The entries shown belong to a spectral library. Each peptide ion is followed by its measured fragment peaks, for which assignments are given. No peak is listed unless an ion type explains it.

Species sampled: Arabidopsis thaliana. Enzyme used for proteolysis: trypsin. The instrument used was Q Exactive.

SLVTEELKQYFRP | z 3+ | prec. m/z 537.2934
476.267 <659> "y7++"
531.792 <1169> "y8-H2O++"
582.304 <2573> "y4"
596.313 <1294> "b10++"
605.317 <1876> "y9++"
647.337 <1996> "y10-NH3++"
655.840 <10000> "y10++"
693.339 <722> "y5-NH3"
696.377 <1549> "y11-H2O++"
705.380 <9741> "y11++"
710.364 <7300> "y5"
838.460 <7197> "y6"
951.545 <4385> "y7"
1080.589 <3933> "y8"
1209.631 <3738> "y9"
How sure: 99%